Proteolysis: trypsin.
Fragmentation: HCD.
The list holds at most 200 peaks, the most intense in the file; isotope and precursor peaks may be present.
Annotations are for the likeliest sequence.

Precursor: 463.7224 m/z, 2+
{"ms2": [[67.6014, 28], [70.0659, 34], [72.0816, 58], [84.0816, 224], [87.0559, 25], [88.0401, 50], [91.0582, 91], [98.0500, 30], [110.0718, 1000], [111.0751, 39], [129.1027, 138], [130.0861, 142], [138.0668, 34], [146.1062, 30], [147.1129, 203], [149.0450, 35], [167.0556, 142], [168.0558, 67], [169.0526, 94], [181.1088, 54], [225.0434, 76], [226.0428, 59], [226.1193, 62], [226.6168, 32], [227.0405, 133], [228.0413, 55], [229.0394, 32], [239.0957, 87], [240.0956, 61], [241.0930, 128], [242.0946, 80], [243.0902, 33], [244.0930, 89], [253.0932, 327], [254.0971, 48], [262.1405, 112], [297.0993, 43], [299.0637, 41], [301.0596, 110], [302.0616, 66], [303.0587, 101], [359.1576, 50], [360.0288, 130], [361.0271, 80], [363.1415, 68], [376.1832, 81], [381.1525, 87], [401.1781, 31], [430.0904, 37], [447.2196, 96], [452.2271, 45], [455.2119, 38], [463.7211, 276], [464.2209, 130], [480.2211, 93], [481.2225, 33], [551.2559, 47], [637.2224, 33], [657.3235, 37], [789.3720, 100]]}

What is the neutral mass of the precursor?
A neutral mass of 925.430 Da follows from (m/z − 1.00728) × 2.

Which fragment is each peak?
imm V 72.0816; imm K-NH3 84.0816; imm N 87.0559; imm D 88.0401; imm H 110.0718; imm H isotope 111.0751; y(1)-H2O 129.1027; y(1)-NH3 130.0861; y(1) 147.1129; internal DQ 244.0930; b(2) 253.0932; b(2) isotope 254.0971; y(2) 262.1405; y(3)-NH3 359.1576; b(3)-H2O 363.1415; y(3) 376.1832; b(3) 381.1525; y(4) 447.2196; a(4) 452.2271; precursor-NH3^2 455.2119; precursor^2 463.7211; precursor^2 isotope 464.2209; b(4) 480.2211; b(4) isotope 481.2225; b(5) 551.2559; y(6)-NH3 657.3235; y(7) 789.3720

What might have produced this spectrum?
HDQVANDK
Probability correct: 99%

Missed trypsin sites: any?
No, none.

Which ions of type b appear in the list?
b2, b3, b4 and b5.

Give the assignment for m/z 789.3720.
It is y(7) at m/z 789.3720: the last 7 residues (DQVANDK), charge 1+.

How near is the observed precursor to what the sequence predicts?
+5.3 ppm, based on a calculated m/z of 463.7200.